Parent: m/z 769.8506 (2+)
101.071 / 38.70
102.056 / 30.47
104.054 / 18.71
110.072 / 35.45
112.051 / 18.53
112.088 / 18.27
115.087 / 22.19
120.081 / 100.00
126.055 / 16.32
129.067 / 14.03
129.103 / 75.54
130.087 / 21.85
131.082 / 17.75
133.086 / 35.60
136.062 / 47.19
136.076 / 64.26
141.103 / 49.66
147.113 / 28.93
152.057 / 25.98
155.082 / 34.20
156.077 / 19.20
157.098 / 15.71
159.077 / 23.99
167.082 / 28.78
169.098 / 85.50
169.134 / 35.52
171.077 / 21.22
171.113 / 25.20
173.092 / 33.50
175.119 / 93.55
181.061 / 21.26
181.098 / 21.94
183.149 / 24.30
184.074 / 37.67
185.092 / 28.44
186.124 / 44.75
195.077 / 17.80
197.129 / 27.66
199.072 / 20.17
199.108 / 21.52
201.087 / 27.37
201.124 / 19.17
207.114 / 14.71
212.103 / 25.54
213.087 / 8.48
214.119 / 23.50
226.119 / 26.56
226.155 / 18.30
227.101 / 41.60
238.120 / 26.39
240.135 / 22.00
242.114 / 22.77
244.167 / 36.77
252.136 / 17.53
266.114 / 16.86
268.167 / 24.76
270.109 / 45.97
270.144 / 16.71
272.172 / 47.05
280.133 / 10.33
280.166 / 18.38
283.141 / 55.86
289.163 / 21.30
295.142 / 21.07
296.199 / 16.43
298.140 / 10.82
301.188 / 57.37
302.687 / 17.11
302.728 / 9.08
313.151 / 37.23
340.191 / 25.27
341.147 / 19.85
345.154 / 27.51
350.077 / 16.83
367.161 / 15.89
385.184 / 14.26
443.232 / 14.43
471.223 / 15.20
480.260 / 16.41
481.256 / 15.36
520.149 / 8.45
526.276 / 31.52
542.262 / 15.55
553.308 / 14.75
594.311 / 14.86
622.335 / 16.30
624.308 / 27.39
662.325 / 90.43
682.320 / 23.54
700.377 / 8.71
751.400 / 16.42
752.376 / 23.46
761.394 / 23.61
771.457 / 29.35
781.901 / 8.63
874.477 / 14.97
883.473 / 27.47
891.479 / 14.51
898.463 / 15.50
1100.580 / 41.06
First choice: AES[Phospho]APELVPFEGGR
P(correct): 0.99
Modifications: phosphorylation on S3 | Formula: C64H100N17O25P | Calculated mass: 1537.6814 Da | Precursor error: +3.4 ppm | Matched intensity: 21% | Bond coverage: 7 of 13 | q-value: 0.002 | Taxon: Neurospora crassa | Observed mass: 1537.687 Da
Fragment ions:
* 175.119 = y1
* 289.163 = y3
* 662.325 = y6
* 761.394 = y7
* 874.477 = y8
* 1100.580 = y10
* 201.087 = b2
* 270.109 = b3-H3PO4
* 350.077 = b3-H2O
* 341.147 = b4-H3PO4
* 173.092 = a2
* 102.056 = Imm-E
* 112.088 = Imm-R-NH3
* 120.081 = Imm-F

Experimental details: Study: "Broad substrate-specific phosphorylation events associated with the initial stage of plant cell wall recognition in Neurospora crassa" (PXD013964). The sample was sourced from Neurospora crassa. Conditions of this sample: strain: FGSC 2489; genotype: wild type; medium: Vogel's salts, pre-grown on 2% sucrose; treatment: cellobiose; dose: 0.5%; time: 2 minute; extract: IMAC phosphopeptide enrichment. The digest was prepared with trypsin. Spectrometer: Q Exactive.